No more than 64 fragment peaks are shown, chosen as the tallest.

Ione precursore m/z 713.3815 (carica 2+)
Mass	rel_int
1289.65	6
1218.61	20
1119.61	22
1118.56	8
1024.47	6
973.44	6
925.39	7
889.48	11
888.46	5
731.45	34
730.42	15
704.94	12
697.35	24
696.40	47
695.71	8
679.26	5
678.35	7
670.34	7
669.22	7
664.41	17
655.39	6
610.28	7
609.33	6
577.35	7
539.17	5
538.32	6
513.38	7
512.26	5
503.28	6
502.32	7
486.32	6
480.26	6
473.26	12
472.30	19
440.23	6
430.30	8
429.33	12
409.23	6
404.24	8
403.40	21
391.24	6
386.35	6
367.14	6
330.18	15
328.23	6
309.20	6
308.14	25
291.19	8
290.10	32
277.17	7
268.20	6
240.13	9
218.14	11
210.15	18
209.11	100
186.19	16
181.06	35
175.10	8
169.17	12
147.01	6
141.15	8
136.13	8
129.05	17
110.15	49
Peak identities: {"y1 +K": 147.01, "y2 +A": 218.14, "y3 +K(+57.02)": 403.40, "y4 +V": 502.32, "y6 +PM": 730.42, "y8 +AS": 888.46, "y10 +TE": 1118.56, "b2 +HA": 209.11, "b3 +V": 308.14, "b4 +T": 409.23, "b5 +E": 538.32, "b6 +A": 609.33, "b7 +S": 696.40, "b10(2+) +PMV": 512.26, "y1-H2O": 129.05, "y3-NH3": 386.35, "b3-H2O": 290.10, "b4-H2O": 391.24, "b7-H2O": 678.35, "a2": 181.06, "b7 isotope": 697.35}
Best candidate: HAVTEASPMVK(+57.02)AK
Conf.: 90%
Competing matches: none close
Modifications: carbamidomethylation on K11 | Formula: C61H104N18O19S | Cleavages seen: 10 of 12

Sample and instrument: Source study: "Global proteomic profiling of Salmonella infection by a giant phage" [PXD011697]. Sample from Salmonella phage SPN3US. Sample details: material: cells; medium: M9CA medium with glucose. Cleaved with trypsin. Spectrometer: Orbitrap Fusion Lumos. Fragments were measured at unit resolution, so match them within 0.5 m/z.